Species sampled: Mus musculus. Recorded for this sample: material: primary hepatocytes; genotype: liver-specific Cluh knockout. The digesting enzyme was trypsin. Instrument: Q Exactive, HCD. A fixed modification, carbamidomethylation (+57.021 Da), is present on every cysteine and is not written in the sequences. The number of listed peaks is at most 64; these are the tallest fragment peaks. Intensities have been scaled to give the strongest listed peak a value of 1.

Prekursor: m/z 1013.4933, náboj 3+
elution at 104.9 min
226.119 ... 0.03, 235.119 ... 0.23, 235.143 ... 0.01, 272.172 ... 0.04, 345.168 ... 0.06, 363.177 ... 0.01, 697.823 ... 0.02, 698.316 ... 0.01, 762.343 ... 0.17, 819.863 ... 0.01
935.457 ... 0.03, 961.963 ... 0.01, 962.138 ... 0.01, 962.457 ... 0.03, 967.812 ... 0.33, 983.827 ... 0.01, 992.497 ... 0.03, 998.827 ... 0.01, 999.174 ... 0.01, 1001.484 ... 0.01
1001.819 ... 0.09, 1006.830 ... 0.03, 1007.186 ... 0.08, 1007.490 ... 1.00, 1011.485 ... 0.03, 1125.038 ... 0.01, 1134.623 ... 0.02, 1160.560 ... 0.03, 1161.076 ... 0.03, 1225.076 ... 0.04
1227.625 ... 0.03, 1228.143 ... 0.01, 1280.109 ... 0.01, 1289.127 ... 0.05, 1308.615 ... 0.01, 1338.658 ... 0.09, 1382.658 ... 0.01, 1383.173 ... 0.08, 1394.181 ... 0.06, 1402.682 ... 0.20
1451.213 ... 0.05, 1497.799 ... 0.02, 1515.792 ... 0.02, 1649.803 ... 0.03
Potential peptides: {"HPQVQEAQVVGVKDERMGEEICACIR": 0.90}
Mods: only the fixed ones | Chemical formula: C125H208N40O42S3 | Precursor error: +1.6 ppm | Intensity explained: 82% | Bonds covered: 12 of 25 | From protein: Medium-chain acyl-CoA ligase ACSF2, mitochondrial (Acsf2, Q8VCW8) | Protein positions: 532-557 | Organism: Mus musculus | Neutral mass: 3037.458 Da
Identified fragments:
226.119 ... 0.03 = int. PQ, 235.119 ... 0.23 = b2, 235.143 ... 0.01 = n/a, 272.172 ... 0.04 = n/a, 345.168 ... 0.06 = b3-H2O, 363.177 ... 0.01 = b3, 697.823 ... 0.02 = y11²⁺, 698.316 ... 0.01 = n/a, 762.343 ... 0.17 = y12²⁺, 819.863 ... 0.01 = y13²⁺
935.457 ... 0.03 = y24³⁺, 961.963 ... 0.01 = y16²⁺, 962.138 ... 0.01 = n/a, 962.457 ... 0.03 = y16²⁺ M+1, 967.812 ... 0.33 = y25³⁺, 983.827 ... 0.01 = n/a, 992.497 ... 0.03 = n/a, 998.827 ... 0.01 = n/a, 999.174 ... 0.01 = n/a, 1001.484 ... 0.01 = n/a
1001.819 ... 0.09 = n/a, 1006.830 ... 0.03 = n/a, 1007.186 ... 0.08 = n/a, 1007.490 ... 1.00 = parent-H2O³⁺, 1011.485 ... 0.03 = y17²⁺, 1125.038 ... 0.01 = y19²⁺, 1134.623 ... 0.02 = n/a, 1160.560 ... 0.03 = y20²⁺, 1161.076 ... 0.03 = n/a, 1225.076 ... 0.04 = y21²⁺
1227.625 ... 0.03 = n/a, 1228.143 ... 0.01 = n/a, 1280.109 ... 0.01 = y22-H2O²⁺, 1289.127 ... 0.05 = y22²⁺, 1308.615 ... 0.01 = n/a, 1338.658 ... 0.09 = y23²⁺, 1382.658 ... 0.01 = n/a, 1383.173 ... 0.08 = n/a, 1394.181 ... 0.06 = y24-NH3²⁺, 1402.682 ... 0.20 = y24²⁺
1451.213 ... 0.05 = y25²⁺, 1497.799 ... 0.02 = b14-H2O, 1515.792 ... 0.02 = b14, 1649.803 ... 0.03 = n/a